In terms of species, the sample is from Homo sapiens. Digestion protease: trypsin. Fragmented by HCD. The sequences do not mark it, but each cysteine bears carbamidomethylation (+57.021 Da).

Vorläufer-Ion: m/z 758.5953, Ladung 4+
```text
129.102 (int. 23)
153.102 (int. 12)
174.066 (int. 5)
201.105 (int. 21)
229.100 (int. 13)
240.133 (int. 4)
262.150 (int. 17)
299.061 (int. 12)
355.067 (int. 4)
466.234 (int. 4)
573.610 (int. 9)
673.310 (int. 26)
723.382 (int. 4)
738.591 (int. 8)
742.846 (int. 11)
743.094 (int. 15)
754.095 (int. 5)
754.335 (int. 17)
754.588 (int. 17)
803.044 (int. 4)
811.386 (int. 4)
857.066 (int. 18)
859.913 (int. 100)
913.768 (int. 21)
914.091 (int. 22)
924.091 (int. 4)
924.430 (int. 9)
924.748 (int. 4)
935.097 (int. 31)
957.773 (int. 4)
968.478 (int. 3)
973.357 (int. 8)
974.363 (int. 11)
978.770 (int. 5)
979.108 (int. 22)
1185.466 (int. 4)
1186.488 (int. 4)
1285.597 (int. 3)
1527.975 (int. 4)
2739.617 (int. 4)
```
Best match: PMSM[Oxidation]YETGSGQKPYLPMGEASRPEESR (fairly high)
Modified residues: oxidation on M4 | Formula: C127H199N35O45S3 | Precursor error: -0.0 ppm | Share of listed intensity explained: 59% | Cleavages seen: 9 of 26 | Protein: ARF GTPase-activating protein GIT2 (GIT2, Q14161) | Measured neutral mass: 3030.352 Da | Order taken from the database: S3-M4, Y5-Q11, Y14-L15, P16-E19, A20-E25, S26-R27
Ion assignments: 859.91 [y15^2+]; 935.10 [y25^3+]; 673.31 [y12^2+]; 201.11 [a2]; 857.07 [y23^3+]; 754.59 [p-NH3^4+ isotope]; 754.34 [p-NH3^4+]; 262.15 [y2]; 229.10 [b2]; 573.61 [y15^3+]; 924.43 [b25^3+ isotope]; 978.77 [y26^3+]; 754.10 [p-H2O^4+]; 924.09 [b25^3+]; 811.39 [y14^2+]; 466.23 [y8^2+]; 1185.47 [b11]